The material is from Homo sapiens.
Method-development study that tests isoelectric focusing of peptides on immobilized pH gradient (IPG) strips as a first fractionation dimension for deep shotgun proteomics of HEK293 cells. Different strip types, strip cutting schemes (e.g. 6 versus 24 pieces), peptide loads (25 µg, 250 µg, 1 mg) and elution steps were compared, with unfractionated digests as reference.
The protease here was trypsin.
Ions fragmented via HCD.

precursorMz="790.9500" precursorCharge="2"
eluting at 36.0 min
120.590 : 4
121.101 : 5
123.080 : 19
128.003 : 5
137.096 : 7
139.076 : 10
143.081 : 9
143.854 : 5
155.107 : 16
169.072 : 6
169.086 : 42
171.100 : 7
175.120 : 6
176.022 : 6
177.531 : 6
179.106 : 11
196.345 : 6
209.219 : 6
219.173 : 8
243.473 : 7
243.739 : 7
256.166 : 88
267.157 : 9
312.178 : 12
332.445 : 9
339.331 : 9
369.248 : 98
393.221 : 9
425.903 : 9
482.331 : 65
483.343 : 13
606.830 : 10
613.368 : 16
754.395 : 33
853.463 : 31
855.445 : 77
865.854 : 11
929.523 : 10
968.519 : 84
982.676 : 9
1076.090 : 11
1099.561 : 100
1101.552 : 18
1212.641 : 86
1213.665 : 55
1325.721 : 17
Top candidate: (carb)-VIILMLTNQTVHR
Conf.: 99%
Theoretical neutral mass: 1579.8868 Da | Share of listed intensity explained: 65% | Bonds covered: 9 of 12 | Protein: Nuclear pore complex protein Nup160 (NUP160, Q12769) | Protein's organism: Homo sapiens | Residues the ladder does not order: N8-V11
Interpreted peaks:
120.590 : 4 = n/a
121.101 : 5 = n/a
123.080 : 19 = n/a
128.003 : 5 = n/a
137.096 : 7 = n/a
139.076 : 10 = n/a
143.081 : 9 = b1
143.854 : 5 = n/a
155.107 : 16 = n/a
169.072 : 6 = n/a
169.086 : 42 = n/a
171.100 : 7 = n/a
175.120 : 6 = y1
176.022 : 6 = n/a
177.531 : 6 = n/a
179.106 : 11 = n/a
196.345 : 6 = n/a
209.219 : 6 = n/a
219.173 : 8 = n/a
243.473 : 7 = n/a
243.739 : 7 = n/a
256.166 : 88 = b2
267.157 : 9 = n/a
312.178 : 12 = y2
332.445 : 9 = n/a
339.331 : 9 = n/a
369.248 : 98 = b3
393.221 : 9 = n/a
425.903 : 9 = n/a
482.331 : 65 = b4
483.343 : 13 = n/a
606.830 : 10 = y10²⁺
613.368 : 16 = b5
754.395 : 33 = y6
853.463 : 31 = n/a
855.445 : 77 = y7
865.854 : 11 = n/a
929.523 : 10 = n/a
968.519 : 84 = y8
982.676 : 9 = n/a
1076.090 : 11 = n/a
1099.561 : 100 = y9
1101.552 : 18 = n/a
1212.641 : 86 = y10
1213.665 : 55 = n/a
1325.721 : 17 = y11